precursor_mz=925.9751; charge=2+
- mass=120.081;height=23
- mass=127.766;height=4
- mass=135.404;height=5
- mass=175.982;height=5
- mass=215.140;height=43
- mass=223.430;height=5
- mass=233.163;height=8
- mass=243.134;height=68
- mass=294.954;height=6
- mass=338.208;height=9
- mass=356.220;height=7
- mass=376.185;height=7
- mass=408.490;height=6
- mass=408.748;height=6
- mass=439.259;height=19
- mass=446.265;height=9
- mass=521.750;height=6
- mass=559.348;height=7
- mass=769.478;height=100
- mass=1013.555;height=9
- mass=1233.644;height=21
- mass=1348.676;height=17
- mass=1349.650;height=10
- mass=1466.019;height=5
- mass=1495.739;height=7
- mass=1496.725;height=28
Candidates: {"ELLFDGYEDPLLDLAK": "secure"}
Error: +0.4 ppm; Share of listed intensity explained: 77%; Backbone bonds with an ion: 8 of 15; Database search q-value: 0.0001; From protein: Protein peste-like isoform X1 (LOC113497454, A0A7E5VWV3); Position in protein: 198-213; Protein's organism: Trichoplusia ni; Stretches of unproven order: E1-L2, G6-Y7, E8-D9, P10-L11, D13-K16
What each peak is: 120.081 imm(F), 215.140 a2, 243.134 b2, 338.208 b3-18, 356.220 b3, 439.259 DPLL internal, 446.265 y4, 559.348 y5, 769.478 y7, 1013.555 y9, 1233.644 y11, 1348.676 y12, 1495.739 y13

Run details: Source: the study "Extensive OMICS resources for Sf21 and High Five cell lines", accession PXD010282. Species in the dataset: Spodoptera frugiperda and Trichoplusia ni. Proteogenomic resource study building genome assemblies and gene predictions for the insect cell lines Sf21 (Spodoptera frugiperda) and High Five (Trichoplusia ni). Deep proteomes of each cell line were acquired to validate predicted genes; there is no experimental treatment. Enzyme: trypsin. The peak lists were processed by MaxQuant, which moves fragments of known charge to their 1+ m/z.